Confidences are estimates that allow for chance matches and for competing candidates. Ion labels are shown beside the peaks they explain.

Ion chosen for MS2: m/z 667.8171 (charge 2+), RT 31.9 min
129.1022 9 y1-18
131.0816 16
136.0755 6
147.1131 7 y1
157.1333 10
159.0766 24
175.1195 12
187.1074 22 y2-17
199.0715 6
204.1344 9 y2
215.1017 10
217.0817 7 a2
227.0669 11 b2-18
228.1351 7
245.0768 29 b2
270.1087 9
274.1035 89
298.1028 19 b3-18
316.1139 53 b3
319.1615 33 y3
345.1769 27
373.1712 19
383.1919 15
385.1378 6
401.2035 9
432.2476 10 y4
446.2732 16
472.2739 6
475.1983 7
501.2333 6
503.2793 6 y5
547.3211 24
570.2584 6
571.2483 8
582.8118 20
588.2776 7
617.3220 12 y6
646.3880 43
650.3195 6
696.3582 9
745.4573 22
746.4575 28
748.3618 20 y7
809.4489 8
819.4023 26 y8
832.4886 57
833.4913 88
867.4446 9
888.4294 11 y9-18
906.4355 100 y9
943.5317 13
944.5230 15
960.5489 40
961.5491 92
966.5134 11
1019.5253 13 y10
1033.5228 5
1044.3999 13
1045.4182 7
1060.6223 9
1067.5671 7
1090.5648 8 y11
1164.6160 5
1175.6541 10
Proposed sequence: EDAISAMNALN[Deamidated]GK
Probability correct: 0.98
Not ruled out: none in contention
Calculated mass: 1333.6184 Da | Error: +0.9 ppm | Intensity explained: 32% | Backbone bonds with an ion: 11 of 12 | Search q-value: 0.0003 | Residues whose order the peaks leave open: E1-D2

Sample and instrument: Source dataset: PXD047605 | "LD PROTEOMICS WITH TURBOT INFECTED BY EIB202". Organism of origin: Scophthalmus maximus. Turbot were injected intraperitoneally with PBS, live Edwardsiella piscicida EIB202, or inactivated EIB202 to test how immune stimulation changes the liver lipid droplet proteome. Liver lipid droplets were isolated 48 hours after injection and analysed by label-free quantitative proteomics. Recorded for this sample: material: liver lipid droplets; time: 48 hours post-injection; treatment: PBS injection (control). Digested with trypsin. Acquired on Q Exactive HF with HCD.